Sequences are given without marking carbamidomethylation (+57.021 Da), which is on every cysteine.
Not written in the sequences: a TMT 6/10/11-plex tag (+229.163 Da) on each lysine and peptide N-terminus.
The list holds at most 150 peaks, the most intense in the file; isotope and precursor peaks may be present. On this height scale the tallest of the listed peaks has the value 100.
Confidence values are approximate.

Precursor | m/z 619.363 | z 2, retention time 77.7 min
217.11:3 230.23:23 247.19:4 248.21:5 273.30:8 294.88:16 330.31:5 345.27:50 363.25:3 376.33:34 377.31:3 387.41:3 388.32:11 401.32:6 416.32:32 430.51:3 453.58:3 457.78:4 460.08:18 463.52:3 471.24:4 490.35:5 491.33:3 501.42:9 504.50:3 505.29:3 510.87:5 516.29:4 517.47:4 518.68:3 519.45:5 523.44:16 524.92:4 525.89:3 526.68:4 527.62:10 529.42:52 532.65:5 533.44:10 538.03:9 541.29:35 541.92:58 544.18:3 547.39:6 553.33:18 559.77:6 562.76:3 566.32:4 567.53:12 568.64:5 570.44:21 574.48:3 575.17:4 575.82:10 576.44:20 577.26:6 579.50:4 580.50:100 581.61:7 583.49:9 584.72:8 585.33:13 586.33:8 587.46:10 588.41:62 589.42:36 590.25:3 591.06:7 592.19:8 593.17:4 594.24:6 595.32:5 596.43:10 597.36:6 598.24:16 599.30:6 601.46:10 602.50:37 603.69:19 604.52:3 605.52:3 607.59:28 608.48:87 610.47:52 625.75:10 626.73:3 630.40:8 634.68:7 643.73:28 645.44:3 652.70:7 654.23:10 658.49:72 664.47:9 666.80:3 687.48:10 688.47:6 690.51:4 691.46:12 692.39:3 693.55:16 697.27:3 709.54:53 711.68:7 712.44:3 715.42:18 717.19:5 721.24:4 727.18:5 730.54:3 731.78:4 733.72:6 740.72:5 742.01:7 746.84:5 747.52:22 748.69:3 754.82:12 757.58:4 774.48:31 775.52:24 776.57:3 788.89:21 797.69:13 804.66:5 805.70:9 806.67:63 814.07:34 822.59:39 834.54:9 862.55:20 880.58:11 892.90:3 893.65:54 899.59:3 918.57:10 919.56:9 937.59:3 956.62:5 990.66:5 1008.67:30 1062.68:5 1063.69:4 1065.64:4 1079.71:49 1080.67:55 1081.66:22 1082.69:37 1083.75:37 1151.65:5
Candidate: DIAGEFK
Certainty: 0.60
Also possible: none
Measured neutral mass: 1236.711 Da
Peaks accounted for: b1 = 345.27, y1 = 376.33, y1+i = 377.31, a3 = 501.42, y2 = 523.44, b3 = 529.42, p-H2O²⁺ = 610.47, a5 = 687.48, y4-H2O = 691.46, y4 = 709.54, b5 = 715.42, a6 = 834.54, b6 = 862.55, y6 = 893.65

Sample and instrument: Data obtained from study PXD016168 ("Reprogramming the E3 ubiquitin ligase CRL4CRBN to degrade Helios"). The sample was sourced from Homo sapiens. Sample conditions: run type: fraction series; strain: Jurkat; material: cells; health: T-cell acute lymphoblastic leukemia cell line; time: 4 hours; tmt channels: vehicle (DMSO) x3, ALV1 1 µM, ALV2 1 µM; fraction: 17. The protease used was trypsin. These are CID spectra acquired on Orbitrap Fusion Lumos. Fragment m/z values are accurate only to about 0.5.